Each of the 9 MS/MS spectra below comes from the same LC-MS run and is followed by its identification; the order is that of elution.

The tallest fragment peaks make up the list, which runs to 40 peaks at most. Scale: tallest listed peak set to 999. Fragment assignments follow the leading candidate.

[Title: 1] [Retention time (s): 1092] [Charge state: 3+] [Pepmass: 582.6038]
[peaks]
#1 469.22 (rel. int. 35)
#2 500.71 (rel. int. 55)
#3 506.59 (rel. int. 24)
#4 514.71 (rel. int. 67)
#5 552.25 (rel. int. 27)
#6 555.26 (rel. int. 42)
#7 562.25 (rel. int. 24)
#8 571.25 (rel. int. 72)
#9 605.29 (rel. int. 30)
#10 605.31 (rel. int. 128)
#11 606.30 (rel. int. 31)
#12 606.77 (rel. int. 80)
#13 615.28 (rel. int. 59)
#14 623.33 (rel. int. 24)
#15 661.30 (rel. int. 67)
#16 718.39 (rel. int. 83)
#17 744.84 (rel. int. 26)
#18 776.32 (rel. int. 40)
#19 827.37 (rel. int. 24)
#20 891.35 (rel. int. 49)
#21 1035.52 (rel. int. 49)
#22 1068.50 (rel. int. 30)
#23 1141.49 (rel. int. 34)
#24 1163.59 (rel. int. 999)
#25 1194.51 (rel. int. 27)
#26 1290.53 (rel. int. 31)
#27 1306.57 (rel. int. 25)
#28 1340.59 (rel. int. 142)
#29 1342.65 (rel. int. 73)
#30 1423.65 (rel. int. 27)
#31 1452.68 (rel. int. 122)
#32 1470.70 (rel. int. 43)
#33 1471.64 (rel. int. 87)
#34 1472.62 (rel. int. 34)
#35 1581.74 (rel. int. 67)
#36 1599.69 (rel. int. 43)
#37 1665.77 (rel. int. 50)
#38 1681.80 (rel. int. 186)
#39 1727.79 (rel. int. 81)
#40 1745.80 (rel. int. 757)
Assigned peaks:
y5: 605.31
y6 +L: 718.39
y11: 1342.65
y12 +Q: 1470.70
b5: 661.30
b6 +D: 776.32
b7 +D: 891.35
b8^2 +H: 514.71
b9 +L: 1141.49
b9^2: 571.25
b10^2 +A: 606.77
b11 +Q: 1340.59
b12 +M: 1471.64
b13 +Q: 1599.69
y9-NH3: 1068.50
y12-H2O: 1452.68
y13-NH3: 1581.74
b9-H2O^2: 562.25
b10-H2O: 1194.51
prec: 1745.80
ID: M(+15.99)QQKEDDHLAQMQK (prob. 0.99)
Theoretical neutral mass: 1744.7873 Da

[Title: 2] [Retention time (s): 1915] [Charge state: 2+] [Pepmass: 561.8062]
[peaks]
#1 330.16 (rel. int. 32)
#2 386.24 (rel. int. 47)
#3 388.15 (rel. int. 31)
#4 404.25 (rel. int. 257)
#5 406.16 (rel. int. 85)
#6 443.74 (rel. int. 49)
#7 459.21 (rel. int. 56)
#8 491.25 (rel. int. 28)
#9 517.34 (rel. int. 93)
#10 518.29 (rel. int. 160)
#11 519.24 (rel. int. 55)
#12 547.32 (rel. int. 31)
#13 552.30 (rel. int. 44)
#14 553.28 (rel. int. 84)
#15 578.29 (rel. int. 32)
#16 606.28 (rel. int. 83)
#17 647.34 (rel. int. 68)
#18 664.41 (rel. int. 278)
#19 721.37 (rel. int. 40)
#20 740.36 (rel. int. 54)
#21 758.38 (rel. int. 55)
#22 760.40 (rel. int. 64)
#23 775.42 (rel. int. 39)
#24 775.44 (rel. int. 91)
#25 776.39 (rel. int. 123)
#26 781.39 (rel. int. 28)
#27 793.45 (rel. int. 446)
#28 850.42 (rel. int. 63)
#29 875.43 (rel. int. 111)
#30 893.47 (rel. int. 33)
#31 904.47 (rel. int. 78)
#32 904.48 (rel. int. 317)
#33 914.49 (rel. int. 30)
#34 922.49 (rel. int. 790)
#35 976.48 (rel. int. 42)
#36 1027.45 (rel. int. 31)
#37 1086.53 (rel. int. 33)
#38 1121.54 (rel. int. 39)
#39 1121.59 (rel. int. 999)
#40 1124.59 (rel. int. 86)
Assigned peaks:
y3 +KEK: 404.25
y4 +I: 517.34
y5 +F: 664.41
y6 +E: 793.45
y7 +E: 922.49
y8^2 +L: 518.29
b3 +SLE: 330.16
b4 +E: 459.21
b5 +F: 606.28
y3-H2O: 386.24
y6-H2O: 775.44
y7-H2O: 904.48
a5: 578.29
internal-EEF-H2O: 388.15
internal-EEF: 406.16
internal-LEEF: 519.24
ID: SLEEFIKEK (prob. 0.99)
Theoretical neutral mass: 1121.5968 Da

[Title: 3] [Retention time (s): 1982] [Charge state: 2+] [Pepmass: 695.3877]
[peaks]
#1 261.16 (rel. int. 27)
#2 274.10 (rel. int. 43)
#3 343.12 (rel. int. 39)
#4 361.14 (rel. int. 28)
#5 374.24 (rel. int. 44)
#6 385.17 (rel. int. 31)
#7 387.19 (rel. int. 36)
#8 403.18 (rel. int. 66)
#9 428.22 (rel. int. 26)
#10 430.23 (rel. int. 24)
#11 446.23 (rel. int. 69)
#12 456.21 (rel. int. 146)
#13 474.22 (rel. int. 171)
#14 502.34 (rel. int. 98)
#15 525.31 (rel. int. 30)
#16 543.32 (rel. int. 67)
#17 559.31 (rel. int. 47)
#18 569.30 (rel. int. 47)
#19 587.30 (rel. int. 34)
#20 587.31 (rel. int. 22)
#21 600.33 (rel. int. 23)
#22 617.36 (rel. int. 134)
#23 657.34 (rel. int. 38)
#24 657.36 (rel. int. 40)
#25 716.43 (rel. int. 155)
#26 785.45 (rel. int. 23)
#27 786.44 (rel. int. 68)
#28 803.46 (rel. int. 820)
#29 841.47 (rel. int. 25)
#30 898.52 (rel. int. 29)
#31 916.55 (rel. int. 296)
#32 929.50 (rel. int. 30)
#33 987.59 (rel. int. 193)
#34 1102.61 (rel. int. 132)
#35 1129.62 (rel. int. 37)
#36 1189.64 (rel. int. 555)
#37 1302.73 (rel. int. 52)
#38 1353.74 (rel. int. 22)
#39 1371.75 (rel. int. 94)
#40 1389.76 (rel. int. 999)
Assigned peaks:
y2 +NK: 261.16
y3 +L: 374.24
y4 +K: 502.34
y5 +D: 617.36
y6 +V: 716.43
y7 +S: 803.46
y8 +I: 916.55
y9 +A: 987.59
y10 +D: 1102.61
y11 +S: 1189.64
y12 +L: 1302.73
b4: 403.18
b5 +A: 474.22
b6 +I: 587.30
b11: 1129.62
y5-NH3: 600.33
y7-H2O: 785.45
y7-NH3: 786.44
b4-H2O: 385.17
b5-H2O: 456.21
b6-H2O: 569.30
a5: 446.23
a6: 559.31
prec: 1389.76
internal-SDA: 274.10
internal-LSDA: 387.19
internal-SVDK: 430.23
ID: SLSDAISVDKLNK (prob. 0.99)
Theoretical neutral mass: 1388.7511 Da

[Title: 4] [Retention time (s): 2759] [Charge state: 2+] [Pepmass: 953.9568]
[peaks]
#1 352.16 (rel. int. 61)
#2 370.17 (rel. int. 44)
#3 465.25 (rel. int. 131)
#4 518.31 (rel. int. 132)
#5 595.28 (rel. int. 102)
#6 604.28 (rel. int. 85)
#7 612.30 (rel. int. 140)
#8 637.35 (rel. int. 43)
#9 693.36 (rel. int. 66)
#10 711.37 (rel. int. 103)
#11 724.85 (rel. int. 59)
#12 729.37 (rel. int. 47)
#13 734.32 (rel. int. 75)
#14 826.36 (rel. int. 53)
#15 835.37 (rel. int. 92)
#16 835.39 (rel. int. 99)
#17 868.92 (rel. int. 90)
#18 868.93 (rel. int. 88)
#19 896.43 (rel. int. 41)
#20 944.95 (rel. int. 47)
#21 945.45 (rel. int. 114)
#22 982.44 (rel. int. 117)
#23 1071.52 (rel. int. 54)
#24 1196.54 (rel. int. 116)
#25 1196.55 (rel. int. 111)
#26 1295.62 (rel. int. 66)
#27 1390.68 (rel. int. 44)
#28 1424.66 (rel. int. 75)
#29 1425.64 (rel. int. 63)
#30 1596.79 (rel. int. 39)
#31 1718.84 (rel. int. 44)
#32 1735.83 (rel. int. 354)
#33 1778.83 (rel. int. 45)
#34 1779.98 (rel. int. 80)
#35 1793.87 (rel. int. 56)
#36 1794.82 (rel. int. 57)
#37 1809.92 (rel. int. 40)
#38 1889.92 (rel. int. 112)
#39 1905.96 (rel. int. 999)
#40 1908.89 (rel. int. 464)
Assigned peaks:
y7: 734.32
y8 +T: 835.37
y9 +F: 982.44
y11 +DV: 1196.54
y13 +EV: 1424.66
y16 +PTI: 1735.83
b4: 370.17
b6 +IE: 612.30
b7 +V: 711.37
b4-H2O: 352.16
b5-H2O: 465.25
b6-NH3: 595.28
b7-H2O: 693.36
prec-H2O^2: 944.95
ID: GNPTIEVDVFTENGAMGR (prob. 0.90)
Theoretical neutral mass: 1905.8891 Da

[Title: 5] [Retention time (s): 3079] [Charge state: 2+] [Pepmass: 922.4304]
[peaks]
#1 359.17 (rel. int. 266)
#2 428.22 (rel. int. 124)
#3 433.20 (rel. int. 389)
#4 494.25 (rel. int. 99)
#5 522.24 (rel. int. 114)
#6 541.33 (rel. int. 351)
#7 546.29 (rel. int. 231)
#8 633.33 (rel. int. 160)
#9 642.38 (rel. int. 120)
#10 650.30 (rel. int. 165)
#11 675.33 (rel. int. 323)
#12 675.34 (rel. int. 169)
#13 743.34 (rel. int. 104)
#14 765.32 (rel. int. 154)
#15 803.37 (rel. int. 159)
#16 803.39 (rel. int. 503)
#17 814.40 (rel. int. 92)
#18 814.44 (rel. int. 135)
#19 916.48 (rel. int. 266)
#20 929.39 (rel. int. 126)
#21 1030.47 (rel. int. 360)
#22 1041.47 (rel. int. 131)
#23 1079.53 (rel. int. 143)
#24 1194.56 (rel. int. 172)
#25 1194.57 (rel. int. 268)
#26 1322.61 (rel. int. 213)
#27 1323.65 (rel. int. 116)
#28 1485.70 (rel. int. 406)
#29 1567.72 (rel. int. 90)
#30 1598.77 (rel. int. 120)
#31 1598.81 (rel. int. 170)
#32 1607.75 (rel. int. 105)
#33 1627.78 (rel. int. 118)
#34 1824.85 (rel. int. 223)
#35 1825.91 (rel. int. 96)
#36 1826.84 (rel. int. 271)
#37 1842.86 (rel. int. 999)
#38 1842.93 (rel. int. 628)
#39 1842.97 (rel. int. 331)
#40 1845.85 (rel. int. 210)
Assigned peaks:
y3 +EER: 433.20
y4 +I: 546.29
y5 +E: 675.33
y6 +Q: 803.39
y7 +I: 916.48
y8 +Y: 1079.53
y9 +D: 1194.57
y10 +Q: 1322.61
y11 +Y: 1485.70
y11^2: 743.34
y12 +I: 1598.77
b3 +MNI: 359.17
b4 +Y: 522.24
b5 +Q: 650.30
b6 +D: 765.32
b8 +YI: 1041.47
ID: MNIYQDYIQEIEER (prob. 0.99)
Theoretical neutral mass: 1842.8458 Da

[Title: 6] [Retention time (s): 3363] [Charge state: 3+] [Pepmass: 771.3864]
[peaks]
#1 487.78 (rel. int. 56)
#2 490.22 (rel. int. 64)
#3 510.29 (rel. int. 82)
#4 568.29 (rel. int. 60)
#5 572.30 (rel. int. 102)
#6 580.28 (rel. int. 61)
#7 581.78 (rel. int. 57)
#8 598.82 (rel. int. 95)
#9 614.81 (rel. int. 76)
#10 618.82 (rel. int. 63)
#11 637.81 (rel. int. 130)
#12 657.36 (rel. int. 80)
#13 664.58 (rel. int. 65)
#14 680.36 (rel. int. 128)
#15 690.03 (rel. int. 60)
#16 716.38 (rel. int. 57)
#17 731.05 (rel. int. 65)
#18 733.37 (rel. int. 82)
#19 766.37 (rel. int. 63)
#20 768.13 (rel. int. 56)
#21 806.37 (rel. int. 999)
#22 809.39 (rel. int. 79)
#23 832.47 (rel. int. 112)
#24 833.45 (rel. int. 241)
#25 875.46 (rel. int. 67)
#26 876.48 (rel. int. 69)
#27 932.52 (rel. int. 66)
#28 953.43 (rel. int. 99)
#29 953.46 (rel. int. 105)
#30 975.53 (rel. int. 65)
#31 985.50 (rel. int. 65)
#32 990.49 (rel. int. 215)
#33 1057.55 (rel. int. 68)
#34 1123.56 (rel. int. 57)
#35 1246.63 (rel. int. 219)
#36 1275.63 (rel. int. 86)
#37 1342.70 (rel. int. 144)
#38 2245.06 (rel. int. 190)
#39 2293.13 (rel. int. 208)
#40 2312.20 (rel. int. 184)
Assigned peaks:
y4: 580.28
y6 +PE: 806.37
y7 +F: 953.43
y9 +GL: 1123.56
y10^2 +L: 618.82
b12: 1246.63
b13^2 +L: 680.36
b12-H2O^2: 614.81
b13-NH3: 1342.70
ID: GFVGSHLYNTLGLFPEEFER (prob. 0.90)
Theoretical neutral mass: 2311.1273 Da

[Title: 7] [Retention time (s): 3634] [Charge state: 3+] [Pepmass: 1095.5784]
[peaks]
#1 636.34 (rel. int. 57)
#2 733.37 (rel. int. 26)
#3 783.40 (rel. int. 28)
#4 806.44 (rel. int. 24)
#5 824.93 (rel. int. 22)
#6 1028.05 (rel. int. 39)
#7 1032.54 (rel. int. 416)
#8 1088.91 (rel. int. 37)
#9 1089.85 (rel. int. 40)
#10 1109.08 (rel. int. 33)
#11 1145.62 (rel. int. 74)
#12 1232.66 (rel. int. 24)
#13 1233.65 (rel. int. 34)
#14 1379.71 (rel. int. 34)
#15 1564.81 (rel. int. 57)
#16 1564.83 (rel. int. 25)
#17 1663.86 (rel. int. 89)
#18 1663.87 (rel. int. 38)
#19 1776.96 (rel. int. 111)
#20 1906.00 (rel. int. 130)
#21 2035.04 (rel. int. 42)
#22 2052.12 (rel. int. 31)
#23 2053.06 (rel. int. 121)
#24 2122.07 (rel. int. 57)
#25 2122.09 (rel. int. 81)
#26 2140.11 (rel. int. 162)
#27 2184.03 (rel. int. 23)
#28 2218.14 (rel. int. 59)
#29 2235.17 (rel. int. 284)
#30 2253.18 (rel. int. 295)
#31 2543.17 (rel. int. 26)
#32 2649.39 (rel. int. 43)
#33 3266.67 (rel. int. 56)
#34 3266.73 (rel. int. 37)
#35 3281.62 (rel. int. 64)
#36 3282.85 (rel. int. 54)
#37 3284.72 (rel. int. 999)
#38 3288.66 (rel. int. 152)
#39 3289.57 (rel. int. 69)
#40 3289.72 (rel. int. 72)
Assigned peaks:
y5: 636.34
y7 +VA: 806.44
y9 +PE: 1032.54
y10 +L: 1145.62
y11 +S: 1232.66
y12 +F: 1379.71
b14^2: 733.37
b15 +V: 1564.81
b16 +V: 1663.87
b17 +I: 1776.96
b18 +E: 1906.00
b19 +F: 2053.06
b20 +S: 2140.11
b21 +L: 2253.18
b25: 2649.39
b19-H2O: 2035.04
b20-H2O: 2122.09
b21-H2O: 2235.17
prec: 3284.72
ID: LKETPTAGNLNNPDVVIEFSLPEVAFENVK (prob. 0.90)
Theoretical neutral mass: 3283.6976 Da

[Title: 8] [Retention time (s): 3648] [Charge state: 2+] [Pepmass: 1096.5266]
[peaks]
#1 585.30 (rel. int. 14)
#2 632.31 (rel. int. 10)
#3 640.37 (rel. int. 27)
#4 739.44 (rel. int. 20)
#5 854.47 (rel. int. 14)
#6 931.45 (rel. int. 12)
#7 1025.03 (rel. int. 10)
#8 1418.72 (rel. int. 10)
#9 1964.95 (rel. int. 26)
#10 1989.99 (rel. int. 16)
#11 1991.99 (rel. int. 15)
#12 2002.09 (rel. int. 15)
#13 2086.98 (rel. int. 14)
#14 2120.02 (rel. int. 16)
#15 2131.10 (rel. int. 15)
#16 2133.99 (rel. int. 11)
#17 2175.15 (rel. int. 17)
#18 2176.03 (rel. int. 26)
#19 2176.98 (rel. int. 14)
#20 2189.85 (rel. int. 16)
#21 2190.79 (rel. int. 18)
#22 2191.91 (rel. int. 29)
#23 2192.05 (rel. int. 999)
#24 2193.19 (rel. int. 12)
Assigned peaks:
y15^2: 931.45
y16 +K: 1989.99
b6: 640.37
b7 +V: 739.44
b8 +D: 854.47
y17-H2O: 2086.98
prec: 2192.05
ID: SDKPVLVDFWAVWC(+57.02)GPC(+57.02)R (prob. 0.90)
Theoretical neutral mass: 2191.0343 Da

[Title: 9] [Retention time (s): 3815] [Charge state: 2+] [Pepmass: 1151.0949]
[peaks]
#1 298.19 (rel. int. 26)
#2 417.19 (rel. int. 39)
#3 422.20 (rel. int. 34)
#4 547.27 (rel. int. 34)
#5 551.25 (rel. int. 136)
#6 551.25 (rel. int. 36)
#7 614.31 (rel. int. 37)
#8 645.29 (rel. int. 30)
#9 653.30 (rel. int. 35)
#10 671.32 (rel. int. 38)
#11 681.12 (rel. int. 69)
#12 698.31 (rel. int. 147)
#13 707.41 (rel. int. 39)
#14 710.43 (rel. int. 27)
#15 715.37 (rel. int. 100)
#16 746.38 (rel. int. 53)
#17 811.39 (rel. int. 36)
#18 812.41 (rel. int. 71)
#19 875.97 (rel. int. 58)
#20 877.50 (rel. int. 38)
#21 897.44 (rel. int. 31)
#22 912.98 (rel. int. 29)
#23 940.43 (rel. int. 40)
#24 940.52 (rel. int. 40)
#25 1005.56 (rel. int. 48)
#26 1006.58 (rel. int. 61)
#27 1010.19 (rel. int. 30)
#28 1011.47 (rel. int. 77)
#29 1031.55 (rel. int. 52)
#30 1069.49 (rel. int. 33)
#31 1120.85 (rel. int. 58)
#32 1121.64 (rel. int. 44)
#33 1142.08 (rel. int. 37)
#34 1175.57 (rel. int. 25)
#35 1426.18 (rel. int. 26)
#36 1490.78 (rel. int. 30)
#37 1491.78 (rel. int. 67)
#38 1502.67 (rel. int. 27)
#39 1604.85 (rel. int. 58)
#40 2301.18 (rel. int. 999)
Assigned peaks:
y6: 707.41
y8 +AV: 877.50
y10 +GA: 1005.56
y15: 1490.78
y17^2 +FI: 875.97
b4: 422.20
b5 +E: 551.25
b6 +F: 698.31
b7 +I: 811.39
b8 +E: 940.43
b9 +A: 1011.47
prec-H2O^2: 1142.08
prec: 2301.18
ID: (-17.03)-QNPVEFIEAGDIGAAVGFKDIK (prob. 0.90)
Theoretical neutral mass: 2300.1689 Da

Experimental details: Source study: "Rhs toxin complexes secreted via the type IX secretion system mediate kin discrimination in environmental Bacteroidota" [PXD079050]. This one is from Chryseobacterium nematophagum. The proteins were cleaved with trypsin. MS instrument: timsTOF HT.